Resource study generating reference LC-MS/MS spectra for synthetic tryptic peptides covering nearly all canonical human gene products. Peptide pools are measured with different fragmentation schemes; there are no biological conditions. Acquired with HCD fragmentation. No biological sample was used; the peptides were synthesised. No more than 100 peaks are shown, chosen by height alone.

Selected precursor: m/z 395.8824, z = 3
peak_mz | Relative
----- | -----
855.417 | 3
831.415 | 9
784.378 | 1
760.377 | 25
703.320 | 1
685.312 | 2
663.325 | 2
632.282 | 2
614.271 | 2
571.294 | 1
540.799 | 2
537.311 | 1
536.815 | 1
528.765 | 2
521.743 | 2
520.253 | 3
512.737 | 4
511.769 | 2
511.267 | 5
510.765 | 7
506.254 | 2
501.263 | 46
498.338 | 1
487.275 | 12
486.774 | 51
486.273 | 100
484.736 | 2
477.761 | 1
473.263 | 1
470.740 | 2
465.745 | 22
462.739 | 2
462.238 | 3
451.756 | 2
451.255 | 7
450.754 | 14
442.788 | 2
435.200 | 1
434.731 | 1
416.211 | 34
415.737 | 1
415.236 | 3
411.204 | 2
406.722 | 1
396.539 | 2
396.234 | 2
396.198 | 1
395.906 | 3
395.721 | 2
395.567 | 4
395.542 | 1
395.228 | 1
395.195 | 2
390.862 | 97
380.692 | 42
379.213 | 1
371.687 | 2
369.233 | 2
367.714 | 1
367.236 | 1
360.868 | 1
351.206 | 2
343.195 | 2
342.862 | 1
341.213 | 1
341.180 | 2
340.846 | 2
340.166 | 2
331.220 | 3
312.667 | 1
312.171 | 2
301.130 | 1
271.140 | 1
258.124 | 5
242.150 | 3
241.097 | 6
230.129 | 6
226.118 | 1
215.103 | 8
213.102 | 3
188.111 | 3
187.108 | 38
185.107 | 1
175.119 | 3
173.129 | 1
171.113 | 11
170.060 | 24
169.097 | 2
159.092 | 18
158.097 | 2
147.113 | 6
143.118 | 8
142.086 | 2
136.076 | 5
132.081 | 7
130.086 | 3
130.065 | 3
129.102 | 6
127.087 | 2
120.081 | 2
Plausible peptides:
1. DVAAQLQERR, firm
Modifications: none
Molecular formula: C48H84N18O17
Cleavages seen: 6 of 9
Stretches of unproven order: D1-V2, L6-E8
Matched peaks: 175.119 y1 | 187.108 a2 | 188.111 a2 M+1 | 215.103 b2 | 242.150 VAA internal | 271.140 AAQ internal | 331.220 y2 | 351.206 y5²⁺ | 406.722 y6-NH3²⁺ | 415.236 y6²⁺ | 415.737 y6²⁺ M+1 | 450.754 y7²⁺ | 451.255 y7²⁺ M+1 | 451.756 y7²⁺ M+2 | 477.761 y8-NH3²⁺ | 486.273 y8²⁺ | 486.774 y8²⁺ M+1 | 487.275 y8²⁺ M+2 | 571.294 y4-NH3 | 855.417 b8